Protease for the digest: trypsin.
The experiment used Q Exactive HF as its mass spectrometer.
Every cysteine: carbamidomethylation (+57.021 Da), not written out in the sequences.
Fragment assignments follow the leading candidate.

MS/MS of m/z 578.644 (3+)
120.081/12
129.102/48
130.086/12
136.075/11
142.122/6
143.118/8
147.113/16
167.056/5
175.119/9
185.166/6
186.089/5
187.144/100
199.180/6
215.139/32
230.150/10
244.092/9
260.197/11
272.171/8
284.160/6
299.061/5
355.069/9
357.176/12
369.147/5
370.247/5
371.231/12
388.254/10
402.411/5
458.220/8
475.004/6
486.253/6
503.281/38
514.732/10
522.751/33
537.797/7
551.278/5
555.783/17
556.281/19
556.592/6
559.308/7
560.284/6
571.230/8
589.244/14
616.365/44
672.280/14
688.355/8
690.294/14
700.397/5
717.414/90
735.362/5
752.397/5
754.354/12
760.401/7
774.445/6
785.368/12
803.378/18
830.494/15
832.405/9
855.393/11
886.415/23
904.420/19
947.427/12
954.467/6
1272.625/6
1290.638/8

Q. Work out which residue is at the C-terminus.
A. Lysine, K.

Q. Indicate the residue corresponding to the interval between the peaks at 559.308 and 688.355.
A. A gap of 129.047 fits glutamate (E), residue mass 129.043.

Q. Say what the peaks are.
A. 147.113 (y_1); 260.197 (y_2); 388.254 (y_3); 503.281 (y_4); 616.365 (y_5); 717.414 (y_6); 830.494 (y_7); 1290.638 (y_11); 760.401 (y_13++); 215.139 (b_2); 559.308 (b_5); 688.355 (b_6); 803.378 (b_7); 904.420 (b_8); 129.102 (y_1-H2O); 130.086 (y_1-NH3); 370.247 (y_3-H2O); 371.231 (y_3-NH3); 486.253 (y_4-NH3); 1272.625 (y_11-H2O); 785.368 (b_7-H2O); 886.415 (b_8-H2O); 187.144 (a_2); 230.150 (internal-TK); 244.092 (internal-DQ); 357.176 (internal-LDQ); 458.220 (internal-TLDQ)

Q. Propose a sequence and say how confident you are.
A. TLTKDEDTLTLDQLK, firm

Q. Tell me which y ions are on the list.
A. y1, y2, y3, y4, y5, y6, y7, y11 and y13.